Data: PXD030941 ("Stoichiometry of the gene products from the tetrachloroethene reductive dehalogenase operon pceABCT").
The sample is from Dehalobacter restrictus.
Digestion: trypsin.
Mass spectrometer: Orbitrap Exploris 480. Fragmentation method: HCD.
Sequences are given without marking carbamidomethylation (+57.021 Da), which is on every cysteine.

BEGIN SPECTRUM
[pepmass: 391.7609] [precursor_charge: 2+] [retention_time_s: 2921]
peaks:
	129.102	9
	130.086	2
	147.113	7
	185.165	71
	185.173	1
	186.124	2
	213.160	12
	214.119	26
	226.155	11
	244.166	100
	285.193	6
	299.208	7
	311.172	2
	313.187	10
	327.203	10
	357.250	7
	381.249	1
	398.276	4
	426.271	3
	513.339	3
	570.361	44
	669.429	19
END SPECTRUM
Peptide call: IVGGVIPK
Confidence: 0.99
Modifications: none
Theoretical neutral mass: 781.5062 Da
Precursor error: +1.4 ppm
Share of listed intensity explained: 97%
Source protein: Elongation factor G (fusA, A0A857DG05)
Protein positions: 527-534
Measured neutral mass: 781.507 Da
Order taken from the database: none
What each peak is:
129.102	y1-H2O
130.086	y1-NH3
147.113	y1
185.165	a2
213.160	b2
214.119	internal VGG
226.155	y2-H2O
244.166	y2
299.208	a4
313.187	internal VGGV
327.203	b4
357.250	y3
398.276	a5
426.271	b5
513.339	y5
570.361	y6
669.429	y7